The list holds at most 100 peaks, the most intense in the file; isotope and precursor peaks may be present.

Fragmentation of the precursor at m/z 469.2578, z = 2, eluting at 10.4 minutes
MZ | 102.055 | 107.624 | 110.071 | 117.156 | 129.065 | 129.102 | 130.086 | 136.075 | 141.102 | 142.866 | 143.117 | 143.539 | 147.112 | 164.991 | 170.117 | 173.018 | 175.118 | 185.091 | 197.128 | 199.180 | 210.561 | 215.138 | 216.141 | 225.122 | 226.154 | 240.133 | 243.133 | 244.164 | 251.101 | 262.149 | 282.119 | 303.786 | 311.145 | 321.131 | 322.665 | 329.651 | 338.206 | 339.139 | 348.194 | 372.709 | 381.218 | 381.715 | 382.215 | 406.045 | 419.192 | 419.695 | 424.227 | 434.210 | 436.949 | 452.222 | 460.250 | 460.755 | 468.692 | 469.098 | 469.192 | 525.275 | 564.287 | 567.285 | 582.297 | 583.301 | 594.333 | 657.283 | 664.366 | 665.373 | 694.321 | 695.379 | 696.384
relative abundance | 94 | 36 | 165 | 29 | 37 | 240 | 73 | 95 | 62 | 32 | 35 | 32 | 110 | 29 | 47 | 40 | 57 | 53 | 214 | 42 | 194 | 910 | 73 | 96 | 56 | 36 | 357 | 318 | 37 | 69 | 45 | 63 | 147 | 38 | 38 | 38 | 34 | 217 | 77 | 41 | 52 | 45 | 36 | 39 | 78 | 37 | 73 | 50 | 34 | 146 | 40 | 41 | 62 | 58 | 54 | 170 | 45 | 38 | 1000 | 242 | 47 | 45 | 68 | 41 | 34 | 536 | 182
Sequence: ELLGGSHPK (confidence 99%)
Elemental formula: C41H68N12O13
Calculated mass: 936.5029 Da
Mass error: -2.0 ppm
Backbone bonds with an ion: 5 of 8
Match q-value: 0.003
From protein: Chloride intracellular channel exc-4-like (LOC116305270, A0A6P8IYY3)
Observed mass: 936.501 Da
Order taken from the database: E1-L2, G5-H7
Marked peaks: y6 582.30, a2 215.14, y7 695.38, b2 243.13, y2 244.16, y6 isotope 583.30, y1-H2O 129.10, int(GGSH) 339.14, y7 isotope 696.38, y5 525.28, immonium H 110.07, y1 147.11, b2-H2O 225.12, a1 102.06, y7²⁺ 348.19, a2 isotope 216.14, y1-NH3 130.09, y2-H2O 226.15, int(GSH) 282.12, y6-H2O 564.29, precursor-H2O²⁺ isotope 460.76, precursor-H2O²⁺ 460.25, b3-H2O 338.21

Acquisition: The sample under study is from Actinia fragacea. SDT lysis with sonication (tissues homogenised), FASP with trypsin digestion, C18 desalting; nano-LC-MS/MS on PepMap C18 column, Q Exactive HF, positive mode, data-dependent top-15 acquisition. Proteolytic enzyme: trypsin. Acquired on Q Exactive HF with HCD.